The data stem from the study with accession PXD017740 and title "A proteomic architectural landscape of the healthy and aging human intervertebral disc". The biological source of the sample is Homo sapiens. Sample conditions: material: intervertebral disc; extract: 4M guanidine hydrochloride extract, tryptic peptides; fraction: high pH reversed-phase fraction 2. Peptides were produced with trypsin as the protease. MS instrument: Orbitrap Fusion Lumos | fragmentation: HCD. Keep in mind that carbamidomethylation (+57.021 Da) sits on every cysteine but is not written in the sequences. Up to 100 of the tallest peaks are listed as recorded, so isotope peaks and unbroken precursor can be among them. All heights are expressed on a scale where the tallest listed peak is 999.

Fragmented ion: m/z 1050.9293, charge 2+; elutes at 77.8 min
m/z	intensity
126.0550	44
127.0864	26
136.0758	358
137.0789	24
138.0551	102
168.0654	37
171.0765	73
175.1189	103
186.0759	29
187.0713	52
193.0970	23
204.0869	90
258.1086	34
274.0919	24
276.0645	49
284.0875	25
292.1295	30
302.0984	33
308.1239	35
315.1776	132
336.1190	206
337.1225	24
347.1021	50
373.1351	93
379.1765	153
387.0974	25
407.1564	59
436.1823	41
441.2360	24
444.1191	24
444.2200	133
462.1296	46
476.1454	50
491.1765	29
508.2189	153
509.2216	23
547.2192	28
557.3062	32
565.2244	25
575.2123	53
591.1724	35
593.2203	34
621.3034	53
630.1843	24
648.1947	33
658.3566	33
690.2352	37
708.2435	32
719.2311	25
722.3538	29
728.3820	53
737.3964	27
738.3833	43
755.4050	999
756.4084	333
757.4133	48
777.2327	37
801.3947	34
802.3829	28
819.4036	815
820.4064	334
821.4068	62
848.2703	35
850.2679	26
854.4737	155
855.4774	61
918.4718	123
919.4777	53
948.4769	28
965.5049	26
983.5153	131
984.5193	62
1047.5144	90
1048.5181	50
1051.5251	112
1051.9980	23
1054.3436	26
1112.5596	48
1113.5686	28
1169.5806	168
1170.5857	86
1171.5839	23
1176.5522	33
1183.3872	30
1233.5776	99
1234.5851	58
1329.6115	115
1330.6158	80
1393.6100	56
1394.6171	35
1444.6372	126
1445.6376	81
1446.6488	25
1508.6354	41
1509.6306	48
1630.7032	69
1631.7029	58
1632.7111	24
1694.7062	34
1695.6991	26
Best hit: DGYAGEDCGEEVPTIEGM(+15.99)R
Confidence: 0.99
Formula: C84H129N23O36S2
Calculated monoisotopic mass: 2099.8412 Da
Precursor error: +1.4 ppm
Cleavages seen: 14 of 18
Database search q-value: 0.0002
Protein match: Tenascin-X (TNXB, P22105)
Residues: 738-756
Neutral mass: 2099.844 Da
Residues the ladder does not order: D1-Y3, G5-E6, G17-M18
Identified fragments: 136.0758: imm. Y, 137.0789: imm. Y M+1, 175.1189: y1, 187.0713: int(GE), 258.1086: int(AGE), 276.0645: int(DC), 284.0875: int(GED-H2O), 292.1295: int(GYA), 302.0984: int(GED), 308.1239: a3, 315.1776: y3-CH4SO, 336.1190: b3, 337.1225: b3 M+1, 347.1021: int(CGE), 373.1351: int(AGED), 379.1765: y3, 407.1564: b4, 441.2360: int(PTIE), 444.2200: y4-CH4SO, 462.1296: int(GEDC), 476.1454: int(CGEE), 508.2189: y4, 509.2216: y4 M+1, 557.3062: y5-CH4SO, 565.2244: a6, 575.2123: b6-H2O, 593.2203: b6, 621.3034: y5, 658.3566: y6-CH4SO, 690.2352: b7-H2O, 708.2435: b7, 722.3538: y6, 755.4050: y7-CH4SO, 756.4084: y7-CH4SO M+1, 757.4133: y7-CH4SO M+2, 801.3947: y7-H2O, 802.3829: y7-NH3, 819.4036: y7, 820.4064: y7 M+1, 821.4068: y7 M+2, 850.2679: b8-H2O, 854.4737: y8-CH4SO, 855.4774: y8-CH4SO M+1, 918.4718: y8, 919.4777: y8 M+1, 983.5153: y9-CH4SO, 984.5193: y9-CH4SO M+1, 1047.5144: y9, 1048.5181: y9 M+1, 1054.3436: b10, 1112.5596: y10-CH4SO, 1113.5686: y10-CH4SO M+1, 1169.5806: y11-CH4SO, 1170.5857: y11-CH4SO M+1, 1171.5839: y11-CH4SO M+2, 1176.5522: y10, 1183.3872: b11, 1233.5776: y11, 1234.5851: y11 M+1, 1329.6115: y12-CH4SO, 1330.6158: y12-CH4SO M+1, 1393.6100: y12, 1394.6171: y12 M+1, 1444.6372: y13-CH4SO, 1445.6376: y13-CH4SO M+1, 1446.6488: y13-CH4SO M+2, 1508.6354: y13, 1509.6306: y13 M+1, 1630.7032: y15-CH4SO, 1631.7029: y15-CH4SO M+1, 1632.7111: y15-CH4SO M+2, 1694.7062: y15, 1695.6991: y15 M+1